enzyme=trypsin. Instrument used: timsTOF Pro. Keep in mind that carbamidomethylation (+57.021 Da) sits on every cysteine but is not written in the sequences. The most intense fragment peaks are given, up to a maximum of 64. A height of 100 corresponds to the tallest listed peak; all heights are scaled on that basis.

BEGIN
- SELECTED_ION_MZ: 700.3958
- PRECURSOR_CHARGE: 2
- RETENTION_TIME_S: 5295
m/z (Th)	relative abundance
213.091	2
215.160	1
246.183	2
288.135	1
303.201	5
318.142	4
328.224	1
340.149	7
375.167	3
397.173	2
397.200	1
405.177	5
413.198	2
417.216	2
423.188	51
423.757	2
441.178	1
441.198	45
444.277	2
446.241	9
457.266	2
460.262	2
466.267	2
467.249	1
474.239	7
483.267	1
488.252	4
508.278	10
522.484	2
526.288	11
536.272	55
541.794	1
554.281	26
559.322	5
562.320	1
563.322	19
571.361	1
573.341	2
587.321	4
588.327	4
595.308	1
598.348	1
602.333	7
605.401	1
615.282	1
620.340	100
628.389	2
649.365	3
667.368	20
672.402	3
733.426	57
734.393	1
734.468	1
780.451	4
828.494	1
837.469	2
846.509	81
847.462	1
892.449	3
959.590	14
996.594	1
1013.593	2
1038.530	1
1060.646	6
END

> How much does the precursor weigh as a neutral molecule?
The expression (m/z − 1.00728) × 2 evaluates to 1398.777 Da.

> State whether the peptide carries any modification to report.
Yes. Modification(s): cyclisation to pyroglutamate on the N-terminus.

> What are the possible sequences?
[Gln->pyro-Glu]-QVETILLGPYGVK [secure]

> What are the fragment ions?
246.183 (y2) | 303.201 (y3) | 318.142 (internal-GPY) | 328.224 (internal-TIL) | 340.149 (b3) | 375.167 (internal-GPYG) | 417.216 (internal-PYGV) | 423.188 (b4-18) | 423.757 (y8(2+)) | 441.198 (b4) | 457.266 (internal-ETIL) | 466.267 (y4) | 526.288 (a5) | 536.272 (b5-18) | 554.281 (b5) | 563.322 (y5) | 620.340 (y6) | 649.365 (b6-18) | 667.368 (b6) | 733.426 (y7) | 780.451 (b7) | 837.469 (b8) | 846.509 (y8) | 959.590 (y9) | 1060.646 (y10)

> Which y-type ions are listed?
y2, y3, y4, y5, y6, y7, y8, y9 and y10.